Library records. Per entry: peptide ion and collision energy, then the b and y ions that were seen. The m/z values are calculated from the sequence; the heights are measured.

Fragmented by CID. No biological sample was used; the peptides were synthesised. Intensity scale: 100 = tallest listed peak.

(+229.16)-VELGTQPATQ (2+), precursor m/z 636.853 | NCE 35
248.124 9 y2
329.239 2 b1
416.214 65 y4
458.281 3 b2
544.273 5 y5
571.365 3 b3
628.387 23 b4
702.342 2 y7
729.434 5 b5
815.426 2 y8
857.493 100 b6
1025.583 12 b8
1126.631 14 b9

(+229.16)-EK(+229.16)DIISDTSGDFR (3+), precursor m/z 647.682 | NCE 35
322.187 44 y2
359.213 1 b1
416.252 37 b3++
472.794 6 b4++
529.337 10 b5++
572.853 2 b6++
630.366 29 b7++
680.890 4 b8++
682.315 8 y6
724.406 2 b9++
752.917 2 b10++
791.917 1 y12++
797.342 1 y7
810.430 100 b11++
831.498 2 b3
883.964 4 b12++
884.374 7 y8
997.458 2 y9
1057.666 1 b5
1110.543 5 y10

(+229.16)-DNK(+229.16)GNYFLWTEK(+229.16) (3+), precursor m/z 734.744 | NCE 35
345.197 7 b1
376.276 16 y1
408.753 1 b3++
437.263 2 b4++
459.240 1 b2
494.285 19 b5++
505.318 17 y2
575.816 23 b6++
606.366 42 y3
608.334 2 y7++
649.351 98 b7++
705.893 100 b8++
792.445 53 y4
798.932 31 b9++
849.456 13 b10++
872.495 3 y10++
873.519 1 b4
905.529 28 y5
913.978 12 b11++
929.517 20 y11++
987.562 11 b5
1052.598 8 y6
1150.626 2 b6
1215.661 2 y7
1297.694 3 b7
1386.725 1 y9
1410.778 3 b8

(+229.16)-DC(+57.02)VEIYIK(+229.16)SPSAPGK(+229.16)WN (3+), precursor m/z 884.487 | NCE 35
345.197 16 b1
415.740 4 y5++
505.228 8 b2
543.301 4 y8++
586.817 4 y9++
604.296 10 b3
676.398 10 y3
733.419 34 y4
740.418 100 b8++
765.446 20 y10++
783.934 88 b9++
821.988 14 y11++
830.472 56 y5
832.460 12 b10++
846.423 58 b5
875.976 42 b11++
901.509 10 y6
903.519 20 y12++
911.495 56 b12++
960.061 10 y13++
988.541 12 y7
1009.486 28 b6
1024.583 10 y14++
1074.117 6 y15++
1085.594 42 y8
1122.570 18 b7
1154.132 14 y16++
1167.161 4 b15++
1172.626 20 y9
1479.828 6 b8
1529.884 2 y10
1566.860 6 b9
1821.982 2 b12

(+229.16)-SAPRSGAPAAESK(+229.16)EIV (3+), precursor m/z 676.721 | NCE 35
317.202 14 b1
321.200 21 b4++
360.213 7 y3
388.239 29 b2
393.227 14 b6++
428.746 21 b7++
477.272 14 b8++
512.790 29 b9++
548.309 43 b10++
586.840 7 y9++
612.830 86 b11++
622.358 14 y10++
641.393 7 b4
656.346 14 b12++
717.471 21 y4
785.447 14 b6
804.503 86 y5
820.962 100 y14++
834.975 14 b13++
856.484 64 b7
899.497 86 b14++
933.545 36 y6
956.039 7 b15++
1004.583 36 y7
1024.574 7 b9
1075.620 14 y8
1172.672 36 y9
1224.653 7 b11
1387.763 7 y12

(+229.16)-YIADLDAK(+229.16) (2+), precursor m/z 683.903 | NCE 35
376.276 8 y1
393.234 25 b1
447.313 100 y2
506.318 20 b2
562.340 12 y3
577.355 14 b3
692.382 52 b4
790.451 14 y5
805.466 9 b5
861.488 26 y6
920.493 86 b6
974.572 20 y7
991.530 6 b7

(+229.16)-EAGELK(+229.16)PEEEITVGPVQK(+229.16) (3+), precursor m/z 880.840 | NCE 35
302.205 1 y3++
350.731 2 y4++
359.213 13 b1
376.276 48 y1
379.242 3 y5++
428.776 3 y6++
430.250 9 b2
479.300 10 y7++
487.271 11 b3
504.334 18 y2
535.842 4 y8++
543.832 34 b6++
592.358 5 b7++
600.363 7 y9++
603.403 8 y3
616.314 29 b4
656.879 21 b8++
664.885 11 y10++
700.456 48 y4
721.401 23 b9++
729.398 43 b5
757.477 100 y5
777.932 6 y12++
785.922 95 b10++
842.464 52 b11++
856.545 32 y6
892.988 53 b12++
942.522 59 b13++
956.561 49 y13++
957.593 90 y7
971.033 51 b14++
1013.103 11 y14++
1019.559 4 b15++
1069.093 17 b16++
1070.677 16 y8
1077.625 7 y15++
1086.656 17 b6
1106.135 10 y16++
1133.123 16 b17++
1141.654 21 y17++
1183.709 3 b7
1199.720 14 y9
1312.751 2 b8
1328.762 8 y10
1441.794 2 b9
1457.805 2 y11
1554.858 14 y12
1570.836 4 b10
1683.921 2 b11
1784.968 2 b12
1884.037 2 b13
1941.058 2 b14

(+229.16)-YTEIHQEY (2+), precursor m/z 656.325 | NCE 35
437.237 20 b5++
439.182 4 y3
501.266 60 b6++
565.788 100 b7++
576.241 8 y4
623.324 24 b3
689.325 8 y5
736.408 29 b4
873.467 34 b5
1001.525 2 b6

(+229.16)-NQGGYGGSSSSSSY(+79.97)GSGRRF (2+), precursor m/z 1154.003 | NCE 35
344.213 1 b1
472.272 2 b2
586.315 1 b4
679.363 2 y6
722.796 1 y13++
749.378 2 b5
779.818 4 y15++
806.399 2 b6
863.421 3 b7
922.393 5 y7
950.453 3 b8
982.400 1 y19++
993.413 5 b18++
1009.425 2 y8
1037.485 3 b9
1071.464 11 b19++
1096.457 100 y9
1124.517 8 b10
1211.549 3 b11
1270.521 1 y11
1298.581 2 b12
1444.585 2 y13
1558.628 1 y15
1685.664 1 b15
1778.713 1 y17